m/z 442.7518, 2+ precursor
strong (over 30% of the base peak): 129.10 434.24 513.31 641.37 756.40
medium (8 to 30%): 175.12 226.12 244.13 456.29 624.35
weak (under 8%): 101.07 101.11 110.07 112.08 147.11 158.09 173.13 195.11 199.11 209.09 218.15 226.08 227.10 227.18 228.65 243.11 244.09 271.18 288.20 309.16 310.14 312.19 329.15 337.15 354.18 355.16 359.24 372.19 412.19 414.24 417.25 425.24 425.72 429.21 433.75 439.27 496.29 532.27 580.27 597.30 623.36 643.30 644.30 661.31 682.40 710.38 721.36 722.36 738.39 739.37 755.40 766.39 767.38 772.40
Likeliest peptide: KDQGPALR
Confidence: 99%
Formula: C37H65N13O12 | Theoretical neutral mass: 883.4876 Da | Intensity explained: 75% | Backbone bonds with an ion: 7 of 7 | Taxon: Akkermansia muciniphila | Stretches of unproven order: none
What each peak is: 101.07 = immonium Q, 101.11 = a1, 158.09 = y1-NH3, 175.12 = y1, 226.12 = b2-H2O, 227.10 = b2-NH3, 228.65 = y4 2+, 244.09 = internal-DQ, 244.13 = b2, 271.18 = y2-NH3, 288.20 = y2, 354.18 = b3-H2O, 355.16 = b3-NH3, 359.24 = y3, 372.19 = b3, 412.19 = b4-NH3, 429.21 = b4, 433.75 = p-H2O 2+, 434.24 = p-NH3 2+, 439.27 = y4-NH3, 456.29 = y4, 496.29 = y5-NH3, 513.31 = y5, 580.27 = b6-NH3, 597.30 = b6, 624.35 = y6-NH3, 641.37 = y6, 710.38 = b7, 738.39 = y7-H2O, 739.37 = y7-NH3, 756.40 = y7

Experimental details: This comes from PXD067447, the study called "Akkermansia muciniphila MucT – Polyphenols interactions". The sample derives from Akkermansia muciniphila ATCC BAA-835. The sample: strain: MucT (ATCC BAA-835); material: cells; medium: basal medium; treatment: vehicle control; time: 12 h. Proteins were cut into peptides with trypsin. The fragmentation method was HCD, and the measurements were made on Orbitrap Exploris 480.